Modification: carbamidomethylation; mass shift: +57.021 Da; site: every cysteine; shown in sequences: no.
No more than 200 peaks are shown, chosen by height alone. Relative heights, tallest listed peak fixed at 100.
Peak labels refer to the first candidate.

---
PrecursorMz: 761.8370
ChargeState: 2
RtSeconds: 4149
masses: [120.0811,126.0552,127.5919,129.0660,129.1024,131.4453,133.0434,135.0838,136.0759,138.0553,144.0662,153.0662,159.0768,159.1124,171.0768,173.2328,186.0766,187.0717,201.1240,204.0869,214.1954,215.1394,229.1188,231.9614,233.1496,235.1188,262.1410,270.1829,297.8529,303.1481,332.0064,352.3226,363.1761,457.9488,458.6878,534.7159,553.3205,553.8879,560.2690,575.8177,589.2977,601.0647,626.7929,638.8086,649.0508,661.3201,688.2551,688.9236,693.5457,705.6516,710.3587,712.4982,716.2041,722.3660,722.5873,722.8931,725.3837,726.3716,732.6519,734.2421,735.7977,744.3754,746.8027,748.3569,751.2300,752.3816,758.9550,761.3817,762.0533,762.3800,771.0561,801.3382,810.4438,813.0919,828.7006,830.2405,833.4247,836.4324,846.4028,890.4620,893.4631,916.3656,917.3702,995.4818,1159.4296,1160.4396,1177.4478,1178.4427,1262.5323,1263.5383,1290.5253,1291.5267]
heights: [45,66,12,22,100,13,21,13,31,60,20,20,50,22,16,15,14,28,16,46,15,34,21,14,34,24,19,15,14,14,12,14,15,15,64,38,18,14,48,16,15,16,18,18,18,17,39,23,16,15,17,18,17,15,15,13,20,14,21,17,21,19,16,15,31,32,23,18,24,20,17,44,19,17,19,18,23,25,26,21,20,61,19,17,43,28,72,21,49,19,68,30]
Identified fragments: 233.1496 y2 +LT; 688.2551 b6; 801.3382 b7 +L; 916.3656 b8 +D; 458.6878 b8 2+; 1177.4478 b10 +CT; 1290.5253 b11 +L; 215.1394 y2-H2O; 589.2977 y5-H2O; 1159.4296 b10-H2O; 1262.5323 a11; 133.0434 immonium C(cam); 917.3702 b8 M+1; 1160.4396 b10-H2O M+1; 1178.4427 b10 M+1; 1263.5383 a11 M+1; 1291.5267 b11 M+1
ID: DGRDEDLDCTLLT, 0.90
Calculated monoisotopic mass: 1521.6617 Da
Error: -1.5 ppm
Intensity explained: 28%
Bonds covered: 5 of 12
Protein's organism: Trichoplusia ni
Neutral mass: 1521.659 Da
Residues whose order the peaks leave open: D1-D6, C9-T10, L12-T13

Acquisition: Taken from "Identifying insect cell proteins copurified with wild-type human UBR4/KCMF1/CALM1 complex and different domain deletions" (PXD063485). The sample was taken from Trichoplusia ni. Sample details: strain: High Five cells; material: purified recombinant human UBR4/KCMF1/CALM1 complex with copurified insect proteins; extract: HisTrap affinity and size-exclusion purification. The enzyme used for digestion was Asp-N. Run on Orbitrap Exploris 480, fragmented with HCD.